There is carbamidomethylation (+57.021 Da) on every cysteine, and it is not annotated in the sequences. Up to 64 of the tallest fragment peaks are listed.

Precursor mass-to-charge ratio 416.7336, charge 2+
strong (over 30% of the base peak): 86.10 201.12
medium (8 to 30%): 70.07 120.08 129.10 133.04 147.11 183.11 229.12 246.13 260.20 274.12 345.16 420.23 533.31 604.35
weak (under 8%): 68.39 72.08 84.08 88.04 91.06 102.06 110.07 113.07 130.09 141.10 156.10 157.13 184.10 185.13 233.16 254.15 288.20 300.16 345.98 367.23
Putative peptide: DLAICIK
Estimated probability: 99%
Modifications: only the fixed ones; Formula: C36H65N9O11S; Explained intensity: 79%; Bond coverage: 5 of 6; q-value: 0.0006; Protein match: Isocitrate dehydrogenase [NADP] (DPMN_100112, A0A9D4R7W7); Residues: 363-369; Organism: Dreissena polymorpha
Identified fragments: 201.12 (a2), 86.10 (immonium L/I), 420.23 (y3), 604.35 (y5), 345.16 (AIC internal), 229.12 (b2), 133.04 (immonium C(cam)), 246.13 (IC-CO internal), 260.20 (y2), 129.10 (y1-H2O), 274.12 (IC internal), 533.31 (y4), 147.11 (y1), 157.13 (LA-CO internal), 84.08 (immonium K-NH3), 185.13 (LA internal), 88.04 (a1), 130.09 (y1-NH3), 300.16 (b3)

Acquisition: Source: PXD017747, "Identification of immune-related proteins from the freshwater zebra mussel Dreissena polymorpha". The biological source of the sample is Dreissena polymorpha. Enzyme used for proteolysis: trypsin. Analysis was carried out on Q Exactive HF.